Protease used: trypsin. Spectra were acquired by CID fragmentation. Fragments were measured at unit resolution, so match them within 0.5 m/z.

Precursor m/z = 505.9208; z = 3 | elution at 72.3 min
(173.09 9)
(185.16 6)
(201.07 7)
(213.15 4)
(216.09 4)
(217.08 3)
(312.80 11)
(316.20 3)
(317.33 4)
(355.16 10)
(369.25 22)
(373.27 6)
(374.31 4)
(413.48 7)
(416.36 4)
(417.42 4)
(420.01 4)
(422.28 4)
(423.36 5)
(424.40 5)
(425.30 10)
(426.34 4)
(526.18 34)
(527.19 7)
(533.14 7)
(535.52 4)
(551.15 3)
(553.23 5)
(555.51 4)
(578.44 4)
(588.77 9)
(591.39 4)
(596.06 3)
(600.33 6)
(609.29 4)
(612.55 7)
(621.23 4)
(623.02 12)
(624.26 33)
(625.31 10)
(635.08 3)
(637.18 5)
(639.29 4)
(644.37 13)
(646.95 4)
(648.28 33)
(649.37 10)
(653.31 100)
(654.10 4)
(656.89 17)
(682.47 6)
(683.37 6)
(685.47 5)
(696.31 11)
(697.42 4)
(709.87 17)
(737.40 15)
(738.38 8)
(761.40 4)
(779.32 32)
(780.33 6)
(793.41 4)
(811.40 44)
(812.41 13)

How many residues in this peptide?
Length: 14 residues.

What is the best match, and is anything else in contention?
  HISSQALMDSEIGK - 99%

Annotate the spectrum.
{"648.28": "y6", "624.26": "b6", "779.32": "y7", "369.25": "b7(2+)", "656.89": "b12(2+)", "737.40": "b7", "312.80": "b6(2+)", "625.31": "b6+i", "425.30": "b4", "649.37": "y6+i", "738.38": "b7+i", "600.33": "b11(2+)", "780.33": "y7+i", "553.23": "b5"}